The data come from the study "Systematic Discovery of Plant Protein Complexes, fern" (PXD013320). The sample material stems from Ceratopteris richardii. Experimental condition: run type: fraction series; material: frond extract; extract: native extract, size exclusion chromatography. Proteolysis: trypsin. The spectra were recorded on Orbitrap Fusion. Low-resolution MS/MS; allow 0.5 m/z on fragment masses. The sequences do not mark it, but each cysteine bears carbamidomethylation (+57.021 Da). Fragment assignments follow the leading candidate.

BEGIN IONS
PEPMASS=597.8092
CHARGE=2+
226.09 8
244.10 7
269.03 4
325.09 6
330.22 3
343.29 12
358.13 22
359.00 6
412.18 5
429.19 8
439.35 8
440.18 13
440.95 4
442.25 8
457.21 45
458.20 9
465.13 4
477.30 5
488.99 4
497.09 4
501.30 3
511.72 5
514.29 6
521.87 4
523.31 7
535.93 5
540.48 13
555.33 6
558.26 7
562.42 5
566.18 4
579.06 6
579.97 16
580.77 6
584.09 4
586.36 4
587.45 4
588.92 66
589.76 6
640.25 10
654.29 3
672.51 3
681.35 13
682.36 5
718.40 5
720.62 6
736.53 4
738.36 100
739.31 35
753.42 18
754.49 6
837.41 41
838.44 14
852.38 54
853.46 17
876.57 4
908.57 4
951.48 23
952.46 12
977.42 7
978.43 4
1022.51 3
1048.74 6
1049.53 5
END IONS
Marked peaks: {"y5": 523.31, "y7 +SA": 681.35, "y8 +G": 738.36, "y9 +V": 837.41, "y10 +A": 908.57, "y11 +N": 1022.51, "y11++": 511.72, "b4": 358.13, "b5 +V": 457.21, "b6 +G": 514.29, "b11": 977.42, "b3-H2O": 269.03, "b5-H2O": 439.35, "b5-NH3": 440.18, "b8-H2O": 654.29, "a4": 330.22, "a5": 429.19, "parent-H2O++": 588.92, "b4 iso1": 359.00, "b5 iso1": 458.20, "y7 iso1": 682.36, "y8 iso1": 739.31, "y9 iso1": 838.44, "b11 iso1": 978.43}
Peptide call: ATNAVGSAYAAAK
Certainty: confident
PTMs: none
Precursor error: -0.2 ppm
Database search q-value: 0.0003